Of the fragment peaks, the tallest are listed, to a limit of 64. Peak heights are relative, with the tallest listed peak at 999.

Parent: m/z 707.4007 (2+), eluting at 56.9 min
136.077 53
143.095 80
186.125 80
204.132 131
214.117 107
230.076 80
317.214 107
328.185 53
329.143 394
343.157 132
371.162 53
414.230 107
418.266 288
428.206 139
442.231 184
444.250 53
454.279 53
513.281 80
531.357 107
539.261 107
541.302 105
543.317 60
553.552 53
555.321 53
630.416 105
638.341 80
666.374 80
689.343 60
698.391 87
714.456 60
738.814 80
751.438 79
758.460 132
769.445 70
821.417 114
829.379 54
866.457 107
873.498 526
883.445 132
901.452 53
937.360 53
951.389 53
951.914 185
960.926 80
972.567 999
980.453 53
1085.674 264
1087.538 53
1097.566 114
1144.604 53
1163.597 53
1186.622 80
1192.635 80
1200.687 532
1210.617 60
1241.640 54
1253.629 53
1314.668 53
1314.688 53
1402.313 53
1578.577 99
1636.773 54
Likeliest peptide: VNDIVDQVITIGK [99%]
Modified residues: none
Share of listed intensity explained: 64%
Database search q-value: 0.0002
Taxon: Mus musculus
Stretches of unproven order: V1-N2, G12-K13
Fragment matches: a(2) = 186.125; y(2) = 204.132; b(2) = 214.117; internal-ND = 230.076; y(3) = 317.214; internal-DIV = 328.185; b(3) = 329.143; internal-NDI = 343.157; a(4) = 414.230; y(4) = 418.266; b(4) = 442.231; y(5) = 531.357; b(5) = 541.302; y(6) = 630.416; parent-H2O^2 = 698.391; y(7) = 758.460; y(8) = 873.498; b(8) = 883.445; y(9) = 972.567; y(10) = 1085.674; b(10) = 1097.566; b(11)-H2O = 1192.635; y(11) = 1200.687

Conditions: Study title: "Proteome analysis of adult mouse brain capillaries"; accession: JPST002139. Sample source (organism): Mus musculus. The sample: time: adult. Protease used: trypsin. Measurements were performed with TripleTOF 5600 as the instrument.